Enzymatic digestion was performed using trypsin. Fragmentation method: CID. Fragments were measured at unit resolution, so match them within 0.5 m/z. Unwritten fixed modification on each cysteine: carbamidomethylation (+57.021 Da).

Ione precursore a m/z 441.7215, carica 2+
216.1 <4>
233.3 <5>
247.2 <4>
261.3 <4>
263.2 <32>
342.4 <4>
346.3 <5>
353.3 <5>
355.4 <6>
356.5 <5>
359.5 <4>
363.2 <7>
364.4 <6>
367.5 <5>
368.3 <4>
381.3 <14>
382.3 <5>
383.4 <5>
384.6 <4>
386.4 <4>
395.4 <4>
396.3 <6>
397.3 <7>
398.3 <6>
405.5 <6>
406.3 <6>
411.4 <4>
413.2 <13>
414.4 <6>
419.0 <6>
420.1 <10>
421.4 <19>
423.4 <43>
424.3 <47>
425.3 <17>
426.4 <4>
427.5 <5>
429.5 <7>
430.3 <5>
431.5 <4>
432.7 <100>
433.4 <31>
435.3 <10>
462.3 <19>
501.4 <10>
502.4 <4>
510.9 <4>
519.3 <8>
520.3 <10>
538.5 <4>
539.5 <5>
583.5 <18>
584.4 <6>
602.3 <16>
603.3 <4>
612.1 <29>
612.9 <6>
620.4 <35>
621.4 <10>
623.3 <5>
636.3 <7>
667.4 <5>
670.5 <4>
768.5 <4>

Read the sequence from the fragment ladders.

Precursor m/z 441.7215, charge 2+, neutral mass 881.428 Da.

y ladder, starting at 19.018 for water plus a proton, read from the C-terminus:
y2 263.2: +244.2 = possibly D + E, or F + P, or L/I + M, or M(+15.99) + P
y4 421.4: +158.2 = possibly A + S, or G + T
y5 520.3: +98.9 = V
y6 667.4: +147.1 = F
y7 768.5: +101.1 = T
From: last y ion; to: whole peptide (MH+); difference: 113.9 = N

b series, N-terminal end first, starting from the mass of a proton (1.007):
b2 216.1: +215.1 = possibly K/Q + S, or N + T
b3 363.2: +147.1 = F
b4 462.3: +99.1 = V
b5 519.3: +57.0 = G
b6 620.4: +101.1 = T
Step from the final b ion to the whole peptide (MH+ - H2O): 244.0 = possibly D + E, or F + P, or L/I + M, or M(+15.99) + P

What the steps support is NTFVGT{244.2}; they leave the rest open.

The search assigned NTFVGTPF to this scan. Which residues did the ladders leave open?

The gap of 244.2 is PF, calculated 244.121.
Its calculated mass is 881.428 Da, and the precursor gives 881.428.

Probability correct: 0.99
Fragment annotation:
* 216.1 = b2
* 263.2 = y2
* 363.2 = b3
* 421.4 = y4
* 432.7 = precursor-H2O^2
* 462.3 = b4
* 519.3 = b5
* 520.3 = y5
* 602.3 = b6-H2O
* 620.4 = b6
* 621.4 = b6+i
* 667.4 = y6
* 768.5 = y7